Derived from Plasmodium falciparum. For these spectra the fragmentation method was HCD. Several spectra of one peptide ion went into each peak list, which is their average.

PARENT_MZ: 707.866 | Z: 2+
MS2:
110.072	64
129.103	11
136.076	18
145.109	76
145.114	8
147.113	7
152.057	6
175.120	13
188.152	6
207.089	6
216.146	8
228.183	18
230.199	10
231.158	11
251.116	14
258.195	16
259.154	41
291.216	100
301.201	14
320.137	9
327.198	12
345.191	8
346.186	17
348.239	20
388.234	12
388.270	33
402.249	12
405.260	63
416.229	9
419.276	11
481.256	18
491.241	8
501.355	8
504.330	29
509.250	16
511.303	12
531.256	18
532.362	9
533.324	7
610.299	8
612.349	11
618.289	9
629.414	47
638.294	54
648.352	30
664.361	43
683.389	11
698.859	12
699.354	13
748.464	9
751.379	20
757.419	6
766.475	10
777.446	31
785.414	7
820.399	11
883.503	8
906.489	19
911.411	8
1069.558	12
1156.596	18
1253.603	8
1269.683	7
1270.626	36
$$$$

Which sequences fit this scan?
1. (+144.10)-NSYELC(+57.02)VNK(+144.10)	firm

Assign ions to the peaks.
y1	291.216
y2	405.260
y3	504.330
y4	664.361
y5	777.446
y6	906.489
y7	1069.558
y8	1156.596
b1	259.154
b2	346.186
b3	509.250
b4	638.294
b5	751.379
b6	911.411
y2-NH3	388.234
b3-H2O	491.241
a1	231.158
a3	481.256
a4	610.299
prec-H2O^2	698.859
prec-NH3^2	699.354
Imm-Y	136.076
cleaved tag	145.109

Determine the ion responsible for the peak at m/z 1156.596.
The peak at m/z 1156.596 is the ion y8, which here means the last 8 residues (SYELCVNK), charge 1+.

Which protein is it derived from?
Peptidyl-prolyl cis-trans isomerase FKBP35 (FKBP35, Q8I4V8), residues 266 to 274.

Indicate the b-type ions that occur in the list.
b1, b2, b3, b4, b5 and b6.